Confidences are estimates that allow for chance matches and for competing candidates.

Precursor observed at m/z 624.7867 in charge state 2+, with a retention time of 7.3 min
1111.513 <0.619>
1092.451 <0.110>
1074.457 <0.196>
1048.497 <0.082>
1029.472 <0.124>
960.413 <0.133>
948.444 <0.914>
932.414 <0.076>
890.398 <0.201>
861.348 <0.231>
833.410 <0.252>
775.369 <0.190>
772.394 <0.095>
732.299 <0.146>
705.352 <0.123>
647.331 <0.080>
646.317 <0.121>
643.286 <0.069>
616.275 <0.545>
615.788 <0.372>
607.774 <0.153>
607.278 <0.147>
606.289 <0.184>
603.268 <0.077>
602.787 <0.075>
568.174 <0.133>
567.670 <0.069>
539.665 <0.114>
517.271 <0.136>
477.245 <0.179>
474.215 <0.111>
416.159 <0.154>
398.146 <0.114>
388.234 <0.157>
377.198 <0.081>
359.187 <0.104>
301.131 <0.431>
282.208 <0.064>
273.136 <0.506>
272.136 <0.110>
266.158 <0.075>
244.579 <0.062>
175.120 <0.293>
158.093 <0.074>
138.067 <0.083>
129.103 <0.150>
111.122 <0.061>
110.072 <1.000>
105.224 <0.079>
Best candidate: HYDQVESTNR [99%]
Monoisotopic mass: 1247.5531 Da; Error: +4.6 ppm; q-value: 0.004; Protein: Bifunctional ligase/repressor BirA (birA, A0A1M6JX15); Position in protein: 84-93; Neutral mass: 1247.559 Da; Cleavage: one end was not made by the enzyme
Peak assignments:
imm. H 110.07
y1-17 158.09
y1 175.12
y2-17 272.14
a2 273.14
b2 301.13
b3-18 398.15
b3 416.16
y4 477.25
y5 606.29
prec-18(2+) 615.79
prec-17(2+) 616.28
b5 643.29
y6 705.35
y7 833.41
a8 932.41
y8 948.44
b8 960.41
b9 1074.46
y9 1111.51

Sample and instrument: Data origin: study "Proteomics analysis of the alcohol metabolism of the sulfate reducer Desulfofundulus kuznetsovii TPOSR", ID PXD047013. The analysed material came from Desulfofundulus sp. TPOSR. Conditions of this sample: strain: TPOSR (DSM 110707); genome: GCF_011393055.1; material: cells; treatment: methanol (20 mM) as electron donor; time: mid-exponential phase. Protease used: trypsin. Instrument: Orbitrap Exploris 480 (fragmentation by HCD).